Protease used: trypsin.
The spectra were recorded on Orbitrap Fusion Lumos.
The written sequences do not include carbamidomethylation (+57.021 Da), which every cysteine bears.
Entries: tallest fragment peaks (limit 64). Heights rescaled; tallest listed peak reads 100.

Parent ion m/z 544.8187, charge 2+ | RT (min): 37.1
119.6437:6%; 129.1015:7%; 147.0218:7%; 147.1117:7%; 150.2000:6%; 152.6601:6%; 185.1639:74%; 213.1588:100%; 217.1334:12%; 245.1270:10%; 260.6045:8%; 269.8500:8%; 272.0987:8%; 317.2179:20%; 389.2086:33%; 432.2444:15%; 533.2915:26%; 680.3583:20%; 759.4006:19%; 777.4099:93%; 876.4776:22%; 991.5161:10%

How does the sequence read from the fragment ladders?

Precursor m/z 544.8187, charge 2+, neutral mass 1087.623 Da.

y series, reading in from the C-terminus, initial value water plus a proton (19.018):
y1 147.1117: +128.0939 = K
y3 317.2179: +170.1062 = maybe A + V, or G + L/I; order not shown
y4 432.2444: +115.0265 = D
y5 533.2915: +101.0471 = T
y6 680.3583: +147.0668 = F
y7 777.4099: +97.0516 = P
y8 876.4776: +99.0677 = V
Last y ion to whole peptide (MH+): 212.15 = maybe L/I + V; order not shown

These steps get as far as [212.15 Da]VPFTD[170.1062 Da]K, leaving the gaps open.

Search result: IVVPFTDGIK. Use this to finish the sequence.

The gap of 212.15 is IV, calculated 212.152.
The gap of 170.1062 is GI, calculated 170.106.
The peptide's calculated mass is 1087.628 Da.

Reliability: 99%
Ions assigned: 129.1015 = y1-18 | 147.1117 = y1 | 185.1639 = a2 | 213.1588 = b2 | 217.1334 = internal-PF-28 | 245.1270 = internal-PF | 317.2179 = y3 | 389.2086 = y7(2+) | 432.2444 = y4 | 533.2915 = y5 | 680.3583 = y6 | 759.4006 = y7-18 | 777.4099 = y7 | 876.4776 = y8